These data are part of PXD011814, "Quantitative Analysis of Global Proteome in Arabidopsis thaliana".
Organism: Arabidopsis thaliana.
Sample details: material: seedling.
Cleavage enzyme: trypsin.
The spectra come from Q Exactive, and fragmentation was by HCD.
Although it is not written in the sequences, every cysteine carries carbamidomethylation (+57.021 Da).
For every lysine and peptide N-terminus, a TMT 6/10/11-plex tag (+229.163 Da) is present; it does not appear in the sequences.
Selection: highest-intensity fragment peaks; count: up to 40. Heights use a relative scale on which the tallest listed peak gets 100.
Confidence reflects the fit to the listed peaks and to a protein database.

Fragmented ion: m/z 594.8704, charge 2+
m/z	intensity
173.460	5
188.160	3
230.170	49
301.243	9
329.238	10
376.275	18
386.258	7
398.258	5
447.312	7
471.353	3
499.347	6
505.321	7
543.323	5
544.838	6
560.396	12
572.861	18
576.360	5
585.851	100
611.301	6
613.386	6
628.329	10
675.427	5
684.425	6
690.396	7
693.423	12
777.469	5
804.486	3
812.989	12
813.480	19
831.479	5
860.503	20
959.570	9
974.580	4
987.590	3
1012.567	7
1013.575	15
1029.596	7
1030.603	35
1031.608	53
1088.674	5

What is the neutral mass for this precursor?
1187.726 Da. Working: subtract the proton mass 1.00728 from the m/z, then multiply by 2.

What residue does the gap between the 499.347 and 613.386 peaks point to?
The gap comes to 114.039. The residue that fits is asparagine (N), residue mass 114.043.

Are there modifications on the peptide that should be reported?
No, none to report.

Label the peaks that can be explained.
cleaved tag	230.170
a1+	301.243
b1+	329.238
y1+	376.275
b2+	386.258
a3+	471.353
b3+	499.347
y2+	505.321
y3+	576.360
b4+	613.386
b5+	684.425
y4+	690.396
y6+	860.503

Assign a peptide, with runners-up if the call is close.
VGLNAEK - high, 99%

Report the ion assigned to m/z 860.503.
The peak at m/z 860.503 comes from y6+, that is, the last 6 residues (GLNAEK), charge 1+.

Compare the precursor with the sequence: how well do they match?
The calculated m/z comes out at 594.8713, for an error of -1.4 ppm.

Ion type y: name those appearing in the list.
y1, y2, y3, y4 and y6.

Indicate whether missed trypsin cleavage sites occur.
No missed cleavages.